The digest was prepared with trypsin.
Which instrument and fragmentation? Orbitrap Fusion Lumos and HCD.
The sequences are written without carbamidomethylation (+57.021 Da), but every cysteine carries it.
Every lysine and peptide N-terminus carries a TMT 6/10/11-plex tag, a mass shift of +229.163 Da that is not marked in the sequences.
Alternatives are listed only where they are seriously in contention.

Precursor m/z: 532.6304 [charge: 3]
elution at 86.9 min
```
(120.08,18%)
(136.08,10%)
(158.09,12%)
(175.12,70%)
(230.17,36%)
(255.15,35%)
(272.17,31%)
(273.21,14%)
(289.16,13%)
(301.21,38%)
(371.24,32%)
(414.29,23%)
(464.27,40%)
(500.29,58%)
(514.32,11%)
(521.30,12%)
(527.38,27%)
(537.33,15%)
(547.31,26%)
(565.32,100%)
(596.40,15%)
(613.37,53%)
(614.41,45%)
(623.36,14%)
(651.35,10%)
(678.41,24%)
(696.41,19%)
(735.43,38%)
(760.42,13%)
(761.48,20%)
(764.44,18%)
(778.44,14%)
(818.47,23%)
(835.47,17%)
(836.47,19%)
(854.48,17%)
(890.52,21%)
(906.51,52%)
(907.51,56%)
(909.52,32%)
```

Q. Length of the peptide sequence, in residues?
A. Peptide length = 12 residues.

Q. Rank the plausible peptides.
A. AYTIGTM(ox)IEVPR, secure

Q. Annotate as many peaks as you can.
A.
imm Y 136.08
y1-NH3 158.09
y1 175.12
tag ion 230.17
y2-NH3 255.15
y2 272.17
a1 273.21
b1 301.21
y3 371.24
b2 464.27
y4 500.29
a3 537.33
b3-H2O 547.31
b3 565.32
y5 613.37
b4 678.41
y6-CH4SO 696.41
b5 735.43
b6-H2O 818.47
b6 836.47
y8-CH4SO 854.48

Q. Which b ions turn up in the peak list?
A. b1, b2, b3, b4, b5 and b6.